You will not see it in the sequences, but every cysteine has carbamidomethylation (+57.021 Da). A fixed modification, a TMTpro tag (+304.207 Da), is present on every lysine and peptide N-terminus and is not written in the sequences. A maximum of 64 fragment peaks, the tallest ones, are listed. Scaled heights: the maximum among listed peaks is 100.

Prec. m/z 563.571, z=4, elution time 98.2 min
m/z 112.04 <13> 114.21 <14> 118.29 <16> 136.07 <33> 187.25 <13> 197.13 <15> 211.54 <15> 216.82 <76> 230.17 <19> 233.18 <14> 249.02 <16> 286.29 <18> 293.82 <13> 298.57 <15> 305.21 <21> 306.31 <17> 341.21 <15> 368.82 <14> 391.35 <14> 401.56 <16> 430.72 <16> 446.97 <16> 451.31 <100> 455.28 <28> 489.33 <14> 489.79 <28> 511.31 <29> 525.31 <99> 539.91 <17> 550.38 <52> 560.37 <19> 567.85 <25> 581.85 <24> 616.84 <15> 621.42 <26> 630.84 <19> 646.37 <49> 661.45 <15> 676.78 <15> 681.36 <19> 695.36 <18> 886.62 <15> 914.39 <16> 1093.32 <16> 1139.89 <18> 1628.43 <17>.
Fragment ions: intact tag at 305.21, y1 at 451.31, b3++ at 455.28, b4-H3PO4++ at 489.79, b5-H3PO4++ at 525.31, y2 at 550.38, b6-H3PO4++ at 581.85, y3 at 621.42, b6++ at 630.84, b7-H3PO4++ at 646.37, b7++ at 695.36
Best hit: GKDS(ph)AIELQAVK, probability 0.99
Molecular formula: C78[13C]21H171N18[15N]6O31P
Share of listed intensity explained: 42%
Bond coverage: 6 of 11
Taxon: Homo sapiens
Precursor neutral mass: 2250.255 Da
Stretches of unproven order: G1-D3, S4-I6, L8-Q9

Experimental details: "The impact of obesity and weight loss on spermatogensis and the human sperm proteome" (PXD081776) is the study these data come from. The sample derives from Homo sapiens. Sonication, trypsin digestion (S-trap), TMTpro labelling with global internal standard, Fe(III)-NTA phosphopeptide enrichment, high-pH fractionation, nanoLC (180 min gradient) on Q Exactive HF-X. Digestion was done with trypsin. MS2 fragmentation method: HCD.